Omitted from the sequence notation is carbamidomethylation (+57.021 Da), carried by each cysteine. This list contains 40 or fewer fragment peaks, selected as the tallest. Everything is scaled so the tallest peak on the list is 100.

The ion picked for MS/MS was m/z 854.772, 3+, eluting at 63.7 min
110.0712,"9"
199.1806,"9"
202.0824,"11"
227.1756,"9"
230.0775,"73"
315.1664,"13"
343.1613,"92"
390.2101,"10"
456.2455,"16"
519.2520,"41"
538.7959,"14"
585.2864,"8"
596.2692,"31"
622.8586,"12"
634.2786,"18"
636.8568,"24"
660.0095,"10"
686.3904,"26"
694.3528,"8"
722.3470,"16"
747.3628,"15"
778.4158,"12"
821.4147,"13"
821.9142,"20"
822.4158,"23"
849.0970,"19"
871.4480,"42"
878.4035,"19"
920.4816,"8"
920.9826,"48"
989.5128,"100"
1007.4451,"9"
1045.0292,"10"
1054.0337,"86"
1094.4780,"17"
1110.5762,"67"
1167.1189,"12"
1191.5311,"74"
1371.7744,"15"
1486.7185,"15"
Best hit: NDLLEHVVRPVVPSEMLDENTR (secure)
Theoretical neutral mass: 2561.2908 Da | Intensity explained: 98% | Bonds covered: 17 of 21 | Organism: Dehalobacter restrictus | Observed mass: 2561.294 Da
Identified fragments:
imm. H: 110.07
int(LL-CO): 199.18
a2: 202.08
int(LL): 227.18
b2: 230.08
a3: 315.17
b3: 343.16
y3: 390.21
b4: 456.25
y4: 519.25
b9^2+: 538.80
b5: 585.29
y10^2+: 596.27
y5: 634.28
b11^2+: 636.86
b12^2+: 686.39
a6: 694.35
b6: 722.35
y6: 747.36
y20^3+: 778.42
b7: 821.41
y14^2+: 821.91
y14^2+ isotope: 822.42
p-NH3^3+: 849.10
y15^2+: 871.45
y7: 878.40
b8: 920.48
y16^2+: 920.98
y17^2+: 989.51
y8: 1007.45
y18-H2O^2+: 1045.03
y18^2+: 1054.03
y9: 1094.48
y19^2+: 1110.58
y20^2+: 1167.12
y10: 1191.53
b12: 1371.77
y13: 1486.72

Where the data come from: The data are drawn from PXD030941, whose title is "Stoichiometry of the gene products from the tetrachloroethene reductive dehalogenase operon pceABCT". The biological source of the sample is Dehalobacter restrictus. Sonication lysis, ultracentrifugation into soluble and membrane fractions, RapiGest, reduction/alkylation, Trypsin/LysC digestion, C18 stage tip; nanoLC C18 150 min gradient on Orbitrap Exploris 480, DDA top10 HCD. Proteins were digested with trypsin. Tandem mass spectra were obtained on Orbitrap Exploris 480 by means of HCD fragmentation.